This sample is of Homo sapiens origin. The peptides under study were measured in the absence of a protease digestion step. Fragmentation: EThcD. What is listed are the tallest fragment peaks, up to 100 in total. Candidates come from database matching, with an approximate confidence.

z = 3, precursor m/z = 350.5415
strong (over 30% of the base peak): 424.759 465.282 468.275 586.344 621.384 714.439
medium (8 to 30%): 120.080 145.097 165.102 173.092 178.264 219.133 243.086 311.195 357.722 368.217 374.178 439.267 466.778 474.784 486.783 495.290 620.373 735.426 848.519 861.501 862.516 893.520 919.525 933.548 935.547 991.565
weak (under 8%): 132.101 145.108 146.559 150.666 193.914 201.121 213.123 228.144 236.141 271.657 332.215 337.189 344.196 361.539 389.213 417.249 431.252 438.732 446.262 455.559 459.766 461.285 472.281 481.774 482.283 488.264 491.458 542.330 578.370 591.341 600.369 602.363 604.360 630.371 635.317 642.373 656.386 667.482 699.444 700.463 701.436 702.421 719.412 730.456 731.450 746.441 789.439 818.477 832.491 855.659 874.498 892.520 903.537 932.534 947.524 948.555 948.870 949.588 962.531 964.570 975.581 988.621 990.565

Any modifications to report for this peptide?
No modifications to list.

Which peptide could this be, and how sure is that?
  TAFKRNLSL [0.99]

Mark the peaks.
- 120.080: imm(F)
- 132.101: y1
- 145.097: a2
- 173.092: b2
- 201.121: y2-18
- 219.133: y2
- 311.195: c5^2+
- 332.215: y3
- 337.189: c3
- 357.722: z6^2+
- 368.217: c6^2+
- 424.759: c7^2+
- 431.252: z7^2+
- 439.267: y7^2+
- 446.262: y4
- 459.766: b8^2+
- 465.282: c4
- 466.778: z8^2+
- 468.275: c8^2+
- 474.784: y8^2+
- 586.344: z5
- 602.363: y5
- 604.360: b5
- 620.373: c5-1
- 621.384: c5
- 714.439: z6
- 730.456: y6
- 735.426: c6
- 848.519: c7
- 861.501: z7
- 862.516: z7+1
- 932.534: z8
- 933.548: z8+1
- 935.547: c8
- 948.555: y8

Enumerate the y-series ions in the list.
y1, y2, y3, y4, y5, y6, y7 and y8.